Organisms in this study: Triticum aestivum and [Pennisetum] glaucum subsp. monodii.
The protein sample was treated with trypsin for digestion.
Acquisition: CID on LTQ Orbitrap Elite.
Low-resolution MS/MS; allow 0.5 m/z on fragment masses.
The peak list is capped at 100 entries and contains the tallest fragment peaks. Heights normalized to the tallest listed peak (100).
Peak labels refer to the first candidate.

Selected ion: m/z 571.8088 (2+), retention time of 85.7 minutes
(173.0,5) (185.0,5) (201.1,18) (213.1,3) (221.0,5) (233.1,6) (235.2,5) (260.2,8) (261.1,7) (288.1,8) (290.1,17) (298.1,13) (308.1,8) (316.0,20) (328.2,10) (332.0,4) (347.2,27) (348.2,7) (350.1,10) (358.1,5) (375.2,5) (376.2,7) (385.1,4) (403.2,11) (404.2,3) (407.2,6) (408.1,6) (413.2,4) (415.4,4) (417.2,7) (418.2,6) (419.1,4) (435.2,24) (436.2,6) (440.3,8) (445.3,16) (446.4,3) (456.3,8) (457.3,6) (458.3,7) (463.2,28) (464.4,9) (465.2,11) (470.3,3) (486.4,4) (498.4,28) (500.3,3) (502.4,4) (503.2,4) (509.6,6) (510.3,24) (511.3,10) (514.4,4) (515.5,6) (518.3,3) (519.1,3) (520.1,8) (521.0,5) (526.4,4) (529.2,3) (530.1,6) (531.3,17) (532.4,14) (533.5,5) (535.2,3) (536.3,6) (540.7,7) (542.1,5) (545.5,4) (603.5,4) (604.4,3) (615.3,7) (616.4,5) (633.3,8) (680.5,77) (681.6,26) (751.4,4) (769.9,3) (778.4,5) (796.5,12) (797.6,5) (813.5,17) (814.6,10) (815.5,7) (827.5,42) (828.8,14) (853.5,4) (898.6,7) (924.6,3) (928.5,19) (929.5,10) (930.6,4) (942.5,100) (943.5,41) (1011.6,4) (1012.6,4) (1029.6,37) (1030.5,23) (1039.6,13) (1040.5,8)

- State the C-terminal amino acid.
  Lysine (K)

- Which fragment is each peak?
  260.2 -> y2, 347.2 -> y3, 510.3 -> y4, 680.5 -> y6, 827.5 -> y7, 942.5 -> y8, 1029.6 -> y9, 201.1 -> b2, 463.2 -> b4, 633.3 -> b6, 796.5 -> b7, 1011.6 -> y9-H2O, 298.1 -> b3-H2O, 445.3 -> b4-H2O, 615.3 -> b6-H2O, 778.4 -> b7-H2O, 288.1 -> a3, 435.2 -> a4, 446.4 -> b4-H2O 13C, 464.4 -> b4 13C, 511.3 -> y4 13C, 681.6 -> y6 13C, 797.6 -> b7 13C, 943.5 -> y8 13C, 1030.5 -> y9 13C

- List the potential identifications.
  LSDFLGYSLK - probable or LSDFGLYSLK - outside chance
The order of two neighbouring residues is in doubt.

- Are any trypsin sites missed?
  There are none.

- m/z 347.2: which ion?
  That's y3 at m/z 347.2, in other words the last 3 residues (SLK), charge 1+.

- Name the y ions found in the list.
  y2, y3, y4, y6, y7, y8 and y9.

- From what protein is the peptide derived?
  Lipoxygenase (CFC21_045011, A0A9R1FTM9, Triticum aestivum), residues 280 to 289 (shared; other genes: 6).